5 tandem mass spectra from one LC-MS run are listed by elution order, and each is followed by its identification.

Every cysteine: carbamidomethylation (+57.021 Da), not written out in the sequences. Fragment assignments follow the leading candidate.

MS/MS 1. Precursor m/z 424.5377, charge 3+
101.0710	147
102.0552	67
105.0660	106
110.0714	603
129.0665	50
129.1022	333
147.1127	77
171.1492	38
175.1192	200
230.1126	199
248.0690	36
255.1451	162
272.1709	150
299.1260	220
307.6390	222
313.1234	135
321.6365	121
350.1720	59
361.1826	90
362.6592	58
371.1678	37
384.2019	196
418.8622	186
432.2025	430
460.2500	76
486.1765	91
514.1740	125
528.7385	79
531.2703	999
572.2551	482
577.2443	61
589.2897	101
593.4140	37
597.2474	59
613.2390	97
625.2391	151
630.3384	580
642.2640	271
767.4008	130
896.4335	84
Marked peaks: 175.1192: y1 +R | 272.1709: y2 +P | 432.2025: y3 +C | 531.2703: y4 +V | 630.3384: y5 +V | 767.4008: y6 +H | 384.2019: y6^2+ | 896.4335: y7 +E | 528.7385: y8^2+ +C | 572.2551: y9^2+ +S | 642.2640: b5 | 321.6365: b5^2+ | 371.1678: b6^2+ +V | 255.1451: y2-17 | 625.2391: b5-17 | 313.1234: b5-17^2+ | 362.6592: b6-17^2+ | 418.8622: prec-17^3+ | 248.0690: int. SC | 514.1740: int. SCEH | 102.0552: imm. E | 110.0714: imm. H
Candidates:
- KSCEHVVCPR	high, 99%
Elemental formula: C51H86N18O16S2; Backbone bonds with an ion: 9 of 9; Species: Homo sapiens; Stretches of unproven order: none

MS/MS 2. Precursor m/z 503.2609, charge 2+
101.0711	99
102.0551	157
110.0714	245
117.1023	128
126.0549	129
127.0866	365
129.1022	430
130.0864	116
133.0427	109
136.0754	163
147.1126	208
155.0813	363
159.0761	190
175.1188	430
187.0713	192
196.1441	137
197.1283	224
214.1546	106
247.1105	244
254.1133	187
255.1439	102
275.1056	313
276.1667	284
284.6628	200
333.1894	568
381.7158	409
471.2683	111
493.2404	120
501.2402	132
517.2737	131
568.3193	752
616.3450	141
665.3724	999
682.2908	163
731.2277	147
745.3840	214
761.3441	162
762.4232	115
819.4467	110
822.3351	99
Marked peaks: 175.1188: y1 +R | 471.2683: y5 | 568.3193: y6 +P | 284.6628: y6^2+ | 665.3724: y7 +P | 333.1894: y7^2+ | 762.4232: y8 +P | 381.7158: y8^2+ | 819.4467: y9 +G | 187.0713: b2 +DA | 255.1439: y2-17 | 159.0761: a2 | 127.0866: int. GP-28 | 155.0813: int. GP
Candidates:
- DAGPPPGAAPR	high, 99%
Elemental formula: C43H68N14O14; Backbone bonds with an ion: 6 of 10; Species: Homo sapiens; Stretches of unproven order: D1-A2, G7-P10

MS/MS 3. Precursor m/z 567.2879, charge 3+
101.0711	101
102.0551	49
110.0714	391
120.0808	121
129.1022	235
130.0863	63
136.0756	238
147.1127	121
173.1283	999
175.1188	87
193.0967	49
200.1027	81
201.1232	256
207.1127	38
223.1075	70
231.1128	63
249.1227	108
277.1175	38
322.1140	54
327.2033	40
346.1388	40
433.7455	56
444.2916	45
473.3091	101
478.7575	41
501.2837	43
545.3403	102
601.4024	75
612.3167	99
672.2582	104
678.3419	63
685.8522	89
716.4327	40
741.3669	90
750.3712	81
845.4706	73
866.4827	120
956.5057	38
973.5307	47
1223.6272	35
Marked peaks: 147.1127: y1 +K | 473.3091: y4 +PTK | 601.4024: y5 +K | 716.4327: y6 +D | 845.4706: y7 +E | 973.5307: y8 +Q | 1223.6272: y10 +SY | 612.3167: y10^2+ | 685.8522: y11^2+ +F | 750.3712: y12^2+ +E | 201.1232: b2 +SL | 129.1022: y1-18 | 130.0863: y1-17 | 956.5057: y8-17 | 478.7575: y8-17^2+ | 741.3669: y12-18^2+ | 173.1283: a2 | 249.1227: int. EF-28 | 277.1175: int. EF | 327.2033: int. KPT | 101.0711: imm. Q | 102.0551: imm. E | 120.0808: imm. F | 136.0756: imm. Y
Candidates:
- SLEFSYQEDKPTKK	high, 99%
Elemental formula: C76H118N18O26; Backbone bonds with an ion: 9 of 13; Species: Homo sapiens; Stretches of unproven order: S1-L2, S5-Y6, P11-K13

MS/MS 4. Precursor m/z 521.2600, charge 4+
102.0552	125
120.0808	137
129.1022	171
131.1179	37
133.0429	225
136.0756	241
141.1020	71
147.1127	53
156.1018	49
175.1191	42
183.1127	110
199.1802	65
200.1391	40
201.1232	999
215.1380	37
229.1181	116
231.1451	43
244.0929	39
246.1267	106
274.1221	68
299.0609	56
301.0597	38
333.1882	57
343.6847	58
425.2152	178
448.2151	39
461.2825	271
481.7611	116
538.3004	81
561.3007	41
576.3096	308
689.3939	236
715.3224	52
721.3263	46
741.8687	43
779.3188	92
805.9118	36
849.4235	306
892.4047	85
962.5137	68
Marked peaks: 147.1127: y1 +K | 461.2825: y4 +GTR | 231.1451: y4^2+ | 576.3096: y5 +D | 689.3939: y6 +L | 849.4235: y7 +C | 425.2152: y7^2+ | 962.5137: y8 +L | 481.7611: y8^2+ | 538.3004: y9^2+ +L | 741.8687: y12^2+ +DYE | 805.9118: y13^2+ +K | 229.1181: b2 +N(deam)L | 715.3224: b6 | 129.1022: y1-18 | 201.1232: a2 | 244.0929: int. NE | 246.1267: int. LC-28 | 274.1221: int. LC | 102.0552: imm. E | 133.0429: imm. C(cam) | 136.0756: imm. Y
Candidates:
- N(deam)LNEKDYELLCLDGTRK	fairly high, 95%
Elemental formula: C88H144N24O32S; Backbone bonds with an ion: 11 of 16; Species: Homo sapiens; Stretches of unproven order: N1-L2, N3-E4, Y7-E8, G14-R16

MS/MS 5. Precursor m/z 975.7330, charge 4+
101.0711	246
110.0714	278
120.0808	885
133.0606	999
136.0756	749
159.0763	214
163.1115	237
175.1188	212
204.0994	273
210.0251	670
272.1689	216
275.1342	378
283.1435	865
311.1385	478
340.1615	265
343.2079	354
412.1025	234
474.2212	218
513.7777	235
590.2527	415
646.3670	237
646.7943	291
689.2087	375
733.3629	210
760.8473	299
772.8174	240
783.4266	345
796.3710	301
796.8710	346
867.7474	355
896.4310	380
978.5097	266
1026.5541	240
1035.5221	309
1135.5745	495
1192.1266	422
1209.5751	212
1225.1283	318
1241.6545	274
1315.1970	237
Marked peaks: 175.1188: y1 +R | 1026.5541: y8 | 513.7777: y8^2+ | 1035.5221: y17^2+ | 1135.5745: y19^2+ +SL | 1192.1266: y20^2+ +L | 1241.6545: y21^2+ +V | 1315.1970: y22^2+ +F | 311.1385: b2 +FY | 283.1435: a2 | 101.0711: imm. Q | 110.0714: imm. H | 120.0808: imm. F | 136.0756: imm. Y
Candidates:
- FYTSDPSQACLFVLSLDTLDRDQLSPQYVHNLR picked at isotope +1	fairly high, 90%
Elemental formula: C173H264N46O55S; Backbone bonds with an ion: 8 of 32; Species: Homo sapiens; Stretches of unproven order: F1-Y2, T3-L11, S15-L16, D17-S25, P26-L32

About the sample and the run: The sample comes from Homo sapiens. Proteins were proteolysed with trypsin. Note that fragmentation was by HCD.